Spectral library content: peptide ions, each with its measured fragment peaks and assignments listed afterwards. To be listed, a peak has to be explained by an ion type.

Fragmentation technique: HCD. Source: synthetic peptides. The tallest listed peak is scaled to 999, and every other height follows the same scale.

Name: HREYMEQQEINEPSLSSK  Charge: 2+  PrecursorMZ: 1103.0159
277.141 29 b2-NH3
294.167 52 b2
321.176 118 y3
434.260 64 y4
586.273 32 b4
600.336 34 y6-H2O
616.261 29 b9++
618.345 596 y6
717.315 42 b5
729.376 37 y7-H2O
747.385 96 y7
794.344 101 b12++
844.405 31 y8-NH3
846.355 110 b6
861.431 166 y8
886.388 49 b14++
933.922 70 b15-H2O++
942.936 80 b15++
974.411 65 b7
974.517 108 y9
977.442 58 b16-H2O++
986.446 158 b16++
1020.957 64 b17-H2O++
1021.455 97 b17-NH3++
1029.968 98 b17++
1034.487 73 y17++
1094.010 443 p-H2O++
1094.506 999 p-NH3++
1344.598 158 b10
1359.675 54 y12
1458.641 87 b11
1559.688 38 a12
1587.684 434 b12
1884.857 40 b15
Confidence in the match: 99%